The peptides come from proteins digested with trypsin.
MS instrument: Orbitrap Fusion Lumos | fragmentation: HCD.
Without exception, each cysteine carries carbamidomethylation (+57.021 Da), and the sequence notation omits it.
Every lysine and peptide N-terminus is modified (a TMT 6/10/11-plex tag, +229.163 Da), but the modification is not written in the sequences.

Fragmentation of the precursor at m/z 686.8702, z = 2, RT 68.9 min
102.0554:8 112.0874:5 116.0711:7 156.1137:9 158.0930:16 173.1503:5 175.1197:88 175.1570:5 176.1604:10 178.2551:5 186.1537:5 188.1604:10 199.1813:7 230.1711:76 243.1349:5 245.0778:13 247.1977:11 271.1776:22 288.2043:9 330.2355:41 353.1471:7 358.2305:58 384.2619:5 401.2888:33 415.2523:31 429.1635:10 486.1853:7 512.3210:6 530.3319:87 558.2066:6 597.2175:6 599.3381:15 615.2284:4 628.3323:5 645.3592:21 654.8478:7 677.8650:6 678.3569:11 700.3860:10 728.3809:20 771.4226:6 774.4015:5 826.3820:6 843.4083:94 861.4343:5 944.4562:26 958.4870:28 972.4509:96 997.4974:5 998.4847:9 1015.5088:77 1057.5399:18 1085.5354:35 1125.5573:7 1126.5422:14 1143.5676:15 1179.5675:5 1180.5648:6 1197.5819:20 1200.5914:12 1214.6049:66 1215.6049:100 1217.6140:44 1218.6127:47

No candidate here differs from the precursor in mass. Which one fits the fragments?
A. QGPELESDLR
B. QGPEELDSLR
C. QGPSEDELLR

C = QGPSEDELLR.

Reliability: 0.99
Fragment ions: E immonium at 102.0554; R-NH3 immonium at 112.0874; y1-NH3 at 158.0930; y1 at 175.1197; intact tag at 230.1711; internal EL at 243.1349; internal ED at 245.0778; y2-NH3 at 271.1776; y2 at 288.2043; a1 at 330.2355; b1 at 358.2305; y3-NH3 at 384.2619; y3 at 401.2888; b2 at 415.2523; internal PSED at 429.1635; y4-H2O at 512.3210; y4 at 530.3319; internal PSEDE at 558.2066; b4 at 599.3381; y5-NH3 at 628.3323; y5 at 645.3592; p-H2O 2+ at 677.8650; p-NH3 2+ at 678.3569; a5 at 700.3860; b5 at 728.3809; y6 at 774.4015; b6-NH3 at 826.3820; b6 at 843.4083; y7 at 861.4343; a7 at 944.4562; y8 at 958.4870; b7 at 972.4509; y9-H2O at 997.4974; y9-NH3 at 998.4847; y9 at 1015.5088; a8 at 1057.5399; b8 at 1085.5354